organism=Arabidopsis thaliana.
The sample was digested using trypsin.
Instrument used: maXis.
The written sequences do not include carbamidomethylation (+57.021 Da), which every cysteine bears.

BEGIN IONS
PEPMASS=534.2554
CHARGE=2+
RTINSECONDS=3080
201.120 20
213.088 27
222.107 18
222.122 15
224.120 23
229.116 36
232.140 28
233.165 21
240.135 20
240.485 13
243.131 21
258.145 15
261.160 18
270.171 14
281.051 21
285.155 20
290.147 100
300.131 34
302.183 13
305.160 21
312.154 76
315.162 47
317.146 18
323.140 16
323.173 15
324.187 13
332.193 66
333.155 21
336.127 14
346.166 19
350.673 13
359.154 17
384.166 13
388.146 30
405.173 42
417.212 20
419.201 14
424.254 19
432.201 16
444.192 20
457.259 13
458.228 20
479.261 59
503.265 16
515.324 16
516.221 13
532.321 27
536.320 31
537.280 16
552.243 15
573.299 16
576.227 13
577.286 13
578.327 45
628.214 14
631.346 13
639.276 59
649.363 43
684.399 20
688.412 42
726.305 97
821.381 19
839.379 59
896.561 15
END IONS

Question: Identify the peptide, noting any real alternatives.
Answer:
  DILSSFDDR - 99%

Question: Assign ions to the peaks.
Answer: 201.120 [a2], 229.116 [b2], 290.147 [y2], 324.187 [b3-H2O], 388.146 [y3-NH3], 405.173 [y3], 552.243 [y4], 639.276 [y5], 726.305 [y6], 821.381 [y7-H2O], 839.379 [y7]

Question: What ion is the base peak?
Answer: You are looking at y2 at m/z 290.147, which corresponds to the last 2 residues (DR), charge 1+.

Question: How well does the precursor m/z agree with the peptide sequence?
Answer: The theoretical value, m/z 534.2538, yields a relative error of +2.9 ppm.

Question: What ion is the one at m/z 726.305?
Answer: Peak at m/z 726.305, assigned y6: the last 6 residues (SSFDDR), charge 1+.